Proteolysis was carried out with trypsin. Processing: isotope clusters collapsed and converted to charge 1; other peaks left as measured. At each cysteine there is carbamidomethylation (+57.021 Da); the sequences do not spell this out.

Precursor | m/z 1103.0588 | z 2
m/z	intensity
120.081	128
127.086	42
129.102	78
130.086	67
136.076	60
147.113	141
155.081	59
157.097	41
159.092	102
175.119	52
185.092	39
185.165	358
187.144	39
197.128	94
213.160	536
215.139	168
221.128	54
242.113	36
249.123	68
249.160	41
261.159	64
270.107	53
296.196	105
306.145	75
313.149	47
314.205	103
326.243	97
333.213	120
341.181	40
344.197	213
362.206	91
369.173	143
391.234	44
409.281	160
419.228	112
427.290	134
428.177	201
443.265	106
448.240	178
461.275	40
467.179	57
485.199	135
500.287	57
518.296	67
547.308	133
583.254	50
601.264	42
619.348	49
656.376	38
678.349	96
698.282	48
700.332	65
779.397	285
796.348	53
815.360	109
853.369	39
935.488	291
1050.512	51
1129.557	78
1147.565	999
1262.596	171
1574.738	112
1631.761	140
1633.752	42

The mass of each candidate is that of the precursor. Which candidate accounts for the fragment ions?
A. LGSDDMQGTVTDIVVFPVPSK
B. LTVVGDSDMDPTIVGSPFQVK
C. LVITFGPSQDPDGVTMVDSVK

Answer: C
The b and y ion matches total 1 for A, 3 for B and 15 for C.

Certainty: 0.99
Fragment annotation:
120.081: Imm-F
127.086: int GP-CO
129.102: y1-H2O
130.086: y1-NH3
147.113: y1
155.081: int GP
157.097: int GV
185.092: int PS
185.165: a2
187.144: int IT-CO
197.128: int IT-H2O
213.160: b2
215.139: int IT
221.128: int TF-CO
242.113: int GPS
249.123: int TF
270.107: int PDG
296.196: int VIT-H2O
306.145: int TFG
313.149: int PSQ
314.205: int VIT
326.243: b3
333.213: y3
344.197: int ITF-H2O
362.206: int ITF
409.281: b4-H2O
419.228: int ITFG
427.290: b4
428.177: int PSQD
448.240: y4
461.275: int VITF
547.308: y5
601.264: int PDGVTM
678.349: y6
779.397: y7
935.488: y9
1050.512: y10
1129.557: y11-H2O
1147.565: y11
1262.596: y12
1574.738: y15
1631.761: y16